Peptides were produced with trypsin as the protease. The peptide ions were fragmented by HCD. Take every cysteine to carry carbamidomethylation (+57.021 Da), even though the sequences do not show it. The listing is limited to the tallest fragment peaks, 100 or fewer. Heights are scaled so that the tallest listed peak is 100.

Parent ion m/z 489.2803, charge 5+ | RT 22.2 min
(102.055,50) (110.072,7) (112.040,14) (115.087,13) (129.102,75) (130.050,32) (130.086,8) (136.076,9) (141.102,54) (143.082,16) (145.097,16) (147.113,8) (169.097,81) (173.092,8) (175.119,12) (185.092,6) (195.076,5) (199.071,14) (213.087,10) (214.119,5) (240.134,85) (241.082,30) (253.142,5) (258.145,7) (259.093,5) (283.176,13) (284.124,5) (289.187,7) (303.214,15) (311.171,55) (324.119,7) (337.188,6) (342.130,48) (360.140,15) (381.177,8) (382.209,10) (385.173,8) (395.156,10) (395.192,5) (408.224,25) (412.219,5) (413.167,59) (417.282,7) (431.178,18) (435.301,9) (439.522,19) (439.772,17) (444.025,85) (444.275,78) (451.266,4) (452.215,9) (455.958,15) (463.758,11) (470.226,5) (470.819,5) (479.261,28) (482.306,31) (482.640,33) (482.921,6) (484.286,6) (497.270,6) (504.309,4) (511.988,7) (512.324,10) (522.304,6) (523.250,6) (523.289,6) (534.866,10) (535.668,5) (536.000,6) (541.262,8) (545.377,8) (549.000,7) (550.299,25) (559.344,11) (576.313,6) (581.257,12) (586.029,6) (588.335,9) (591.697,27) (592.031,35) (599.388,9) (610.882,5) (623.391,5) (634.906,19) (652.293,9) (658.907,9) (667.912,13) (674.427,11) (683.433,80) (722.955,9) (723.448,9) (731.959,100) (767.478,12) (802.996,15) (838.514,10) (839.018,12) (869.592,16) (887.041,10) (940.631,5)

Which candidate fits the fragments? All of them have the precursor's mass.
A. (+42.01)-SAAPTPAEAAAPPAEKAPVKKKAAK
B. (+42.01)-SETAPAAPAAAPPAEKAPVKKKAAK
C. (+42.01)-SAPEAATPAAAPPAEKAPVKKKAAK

Answer: B

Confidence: very strong, 99%
Matched peaks:
y14++: 731.959
APA internal: 240.134
y13++: 683.433
y1-H2O: 129.102
b4-H2O: 413.167
APAA internal: 311.171
a1: 102.055
b3-H2O: 342.130
y18+++ M+1: 592.031
b1: 130.050
b2-H2O: 241.082
PAAPAA internal: 479.261
y18+++: 591.697
PAAPA internal: 408.224
y12++: 634.906
b4: 431.178
y8: 869.592
y3++: 145.097
y16++: 802.996
b3: 360.140
y13+++: 455.958
y17++ M+1: 839.018
y15++: 767.478
b6-H2O: 581.257
y13-H2O++: 674.427
y17+++: 559.344
y17++: 838.514
y10++: 534.866
y18++: 887.041
y15+++ M+1: 512.324
y8++: 435.301
y14-NH3++: 723.448
y11++: 599.388
y14-H2O++: 722.955
b7-H2O: 652.293
y1: 147.113
y1-NH3: 130.086
y5: 545.377
y15+++: 511.988
y3: 289.187
y4: 417.282
PAAP internal: 337.188
y16+++ M+1: 536.000
PPAEK internal: 523.289
PAEKA internal: 497.270
AAA internal: 214.119
y9: 940.631
y9++: 470.819
b2: 259.093
y16+++: 535.668
PPAE internal: 395.192